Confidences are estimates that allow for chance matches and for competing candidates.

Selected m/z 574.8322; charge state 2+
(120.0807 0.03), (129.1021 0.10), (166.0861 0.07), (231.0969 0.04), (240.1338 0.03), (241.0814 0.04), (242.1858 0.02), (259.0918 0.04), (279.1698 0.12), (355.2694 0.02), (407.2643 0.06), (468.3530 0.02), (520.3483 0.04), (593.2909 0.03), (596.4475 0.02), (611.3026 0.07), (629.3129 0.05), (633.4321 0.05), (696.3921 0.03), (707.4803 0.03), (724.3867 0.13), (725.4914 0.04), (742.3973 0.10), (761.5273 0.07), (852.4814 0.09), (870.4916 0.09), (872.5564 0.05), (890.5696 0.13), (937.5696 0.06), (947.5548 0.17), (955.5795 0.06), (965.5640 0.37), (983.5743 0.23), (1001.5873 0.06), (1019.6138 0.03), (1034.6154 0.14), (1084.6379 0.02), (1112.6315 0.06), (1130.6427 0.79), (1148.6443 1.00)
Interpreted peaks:
166.0861,y1 +F
279.1698,y2 +L
407.2643,y3 +K
520.3483,y4 +L
633.4321,y5 +L
761.5273,y6 +K
890.5696,y7 +E
1019.6138,y8 +E
259.0918,b2 +EE
629.3129,b5 +EKL
742.3973,b6 +L
870.4916,b7 +K
983.5743,b8 +L
872.5564,y7-H2O
241.0814,b2-H2O
611.3026,b5-H2O
724.3867,b6-H2O
852.4814,b7-H2O
965.5640,b8-H2O
231.0969,a2
955.5795,a8
242.1858,internal KL
355.2694,internal KLL
468.3530,internal LLKL
120.0807,immonium F
Rank 1: EEEKLLKLF [0.99]
Mods: none; Chemical formula: C54H89N11O16; Theoretical neutral mass: 1147.6489 Da; Precursor mass error: +0.8 ppm; Share of listed intensity explained: 44%; Backbone bonds with an ion: 8 of 8; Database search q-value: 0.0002; Species: Homo sapiens; Stretches of unproven order: none

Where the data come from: Source species: Homo sapiens. Sample conditions: strain: C8166; material: T cell line cells; treatment: HIV-1 IIIB infection; extract: HLA class I-bound peptides (W6/32 immunoprecipitation). Was there a digestion step? No, the peptides were measured without protease treatment. The peptides were measured on Orbitrap Fusion Lumos.